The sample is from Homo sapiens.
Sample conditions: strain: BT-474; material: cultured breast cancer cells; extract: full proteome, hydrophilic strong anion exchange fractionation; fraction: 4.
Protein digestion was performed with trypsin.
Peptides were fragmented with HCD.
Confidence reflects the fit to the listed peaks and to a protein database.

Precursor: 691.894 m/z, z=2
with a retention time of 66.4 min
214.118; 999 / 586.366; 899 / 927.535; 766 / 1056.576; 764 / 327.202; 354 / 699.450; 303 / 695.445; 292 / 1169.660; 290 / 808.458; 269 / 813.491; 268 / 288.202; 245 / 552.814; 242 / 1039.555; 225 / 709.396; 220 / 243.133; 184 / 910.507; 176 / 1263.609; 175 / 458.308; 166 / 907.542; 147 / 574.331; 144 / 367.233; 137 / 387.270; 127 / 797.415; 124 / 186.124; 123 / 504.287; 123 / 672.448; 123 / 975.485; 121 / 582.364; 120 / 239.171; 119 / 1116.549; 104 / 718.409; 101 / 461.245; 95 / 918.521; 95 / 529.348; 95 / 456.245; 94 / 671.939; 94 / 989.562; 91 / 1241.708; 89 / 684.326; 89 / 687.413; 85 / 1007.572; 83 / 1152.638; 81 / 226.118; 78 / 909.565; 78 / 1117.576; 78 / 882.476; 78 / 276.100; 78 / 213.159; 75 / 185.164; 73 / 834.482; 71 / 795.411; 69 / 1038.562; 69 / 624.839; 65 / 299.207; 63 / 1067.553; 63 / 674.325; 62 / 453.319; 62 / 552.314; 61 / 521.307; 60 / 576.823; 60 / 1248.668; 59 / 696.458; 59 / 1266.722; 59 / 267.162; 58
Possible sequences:
1. [Carbamyl]-AVLENNLGAAVLR: 0.99
Modifications: carbamylation on the N-terminus; Elemental formula: C59H103N19O19; Calculated monoisotopic mass: 1381.7678 Da; Bonds covered: 10 of 12; Taxon: Homo sapiens
Fragment annotation:
VL-CO internal 185.164
a2+ 186.124
VL internal 213.159
b2+ 214.118
LE internal 243.133
y2+ 288.202
a3+ 299.207
b3+ 327.202
y3+ 387.270
b4+ 456.245
y4+ 458.308
y5+ 529.348
y11-NH3++ 576.823
y6+ 586.366
b6+ 684.326
y7+ 699.450
b7+ 797.415
y8+ 813.491
y9-NH3+ 910.507
y9+ 927.535
y10-H2O+ 1038.562
y10-NH3+ 1039.555
y10+ 1056.576
y11-NH3+ 1152.638
y11+ 1169.660